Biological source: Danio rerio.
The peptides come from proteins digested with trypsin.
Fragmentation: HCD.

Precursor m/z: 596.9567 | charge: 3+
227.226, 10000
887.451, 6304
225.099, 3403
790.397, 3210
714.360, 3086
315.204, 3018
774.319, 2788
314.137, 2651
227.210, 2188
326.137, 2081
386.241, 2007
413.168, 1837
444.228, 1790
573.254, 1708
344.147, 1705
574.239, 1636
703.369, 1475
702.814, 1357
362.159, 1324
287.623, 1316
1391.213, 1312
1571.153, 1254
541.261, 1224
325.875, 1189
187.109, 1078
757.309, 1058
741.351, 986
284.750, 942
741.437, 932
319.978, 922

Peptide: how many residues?
Its length is 17 residues.

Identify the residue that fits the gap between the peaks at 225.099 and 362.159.
The two peaks differ by 137.060; this matches histidine (H), residue mass 137.059.

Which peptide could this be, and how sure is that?
HSHPDAEKPSTSEAPAK (near certain, 99%)

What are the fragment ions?
y3 at 315.20; y4 at 386.24; y7 at 703.37; y8 at 790.40; y9 at 887.45; y9^2 at 444.23; y14^2 at 714.36; b2 at 225.10; b3 at 362.16; b5 at 574.24; b5^2 at 287.62; b7 at 774.32; b3-18 at 344.15; b6-18^2 at 314.14; int. PDAE at 413.17; int. PDAEK at 541.26; int. PSTSEA at 573.25